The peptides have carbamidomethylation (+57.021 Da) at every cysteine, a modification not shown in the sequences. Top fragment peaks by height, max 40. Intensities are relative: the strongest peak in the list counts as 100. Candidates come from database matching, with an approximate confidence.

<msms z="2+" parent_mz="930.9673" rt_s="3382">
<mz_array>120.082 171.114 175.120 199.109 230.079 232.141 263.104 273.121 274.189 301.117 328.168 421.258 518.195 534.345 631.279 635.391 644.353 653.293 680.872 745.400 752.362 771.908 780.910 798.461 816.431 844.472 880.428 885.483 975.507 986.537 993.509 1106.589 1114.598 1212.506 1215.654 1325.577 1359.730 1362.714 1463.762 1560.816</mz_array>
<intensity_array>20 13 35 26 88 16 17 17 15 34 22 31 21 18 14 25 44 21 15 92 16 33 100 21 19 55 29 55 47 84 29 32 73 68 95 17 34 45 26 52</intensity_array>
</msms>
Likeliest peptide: DNAPTFTQTSYTLFVR
Posterior probability: 99%
Elemental formula: C84H125N21O27 | Calculated monoisotopic mass: 1859.9054 Da | Precursor mass error: +7.9 ppm | Neutral mass: 1859.920 Da
Identified fragments: 120.08 Imm-F; 171.11 PT-CO internal; 175.12 y1+; 199.11 PT internal; 230.08 b2+; 273.12 a3+; 274.19 y2+; 301.12 b3+; 421.26 y3+; 534.35 y4+; 635.39 y5+; 771.91 y13-H2O++; 780.91 y13++; 798.46 y6+; 816.43 y14++; 885.48 y7+; 986.54 y8+; 1114.60 y9+; 1215.65 y10+; 1362.71 y11+; 1463.76 y12+; 1560.82 y13+

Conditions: organism=Homo sapiens. Fragmentation | HCD.